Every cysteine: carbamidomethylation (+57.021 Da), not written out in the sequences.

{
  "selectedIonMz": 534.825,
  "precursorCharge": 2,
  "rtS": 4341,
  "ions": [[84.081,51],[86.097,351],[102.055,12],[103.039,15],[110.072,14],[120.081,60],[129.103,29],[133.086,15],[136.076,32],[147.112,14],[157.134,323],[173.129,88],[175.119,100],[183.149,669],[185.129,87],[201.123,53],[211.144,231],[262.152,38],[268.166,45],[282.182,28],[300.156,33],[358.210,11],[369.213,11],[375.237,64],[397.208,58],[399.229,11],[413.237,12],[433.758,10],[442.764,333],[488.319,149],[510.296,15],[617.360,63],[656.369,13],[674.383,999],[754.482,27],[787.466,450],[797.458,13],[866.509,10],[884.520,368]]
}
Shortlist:
1. ALPLGEILSR	99%
Mods: none
Theoretical neutral mass: 1067.6339 Da
Backbone bonds with an ion: 8 of 9
Protein's organism: Dreissena polymorpha
Order not shown by the fragments: A1-L2
Peak assignments:
imm. L/I 86.10
imm. E 102.06
a2+ 157.13
internal LS-CO 173.13
y1+ 175.12
internal LP-CO 183.15
b2+ 185.13
internal LS 201.12
internal LP 211.14
y2+ 262.15
internal PLG 268.17
b3+ 282.18
internal LGE 300.16
y3-NH3+ 358.21
y3+ 375.24
internal PLGE 397.21
internal LGEI 413.24
y8-H2O++ 433.76
y8++ 442.76
y4+ 488.32
internal PLGEI 510.30
y5+ 617.36
y6-H2O+ 656.37
y6+ 674.38
y7+ 787.47
y8-H2O+ 866.51
y8+ 884.52

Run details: Species of origin: Dreissena polymorpha. Protease: trypsin. Mass spectrometer used: Q Exactive HF.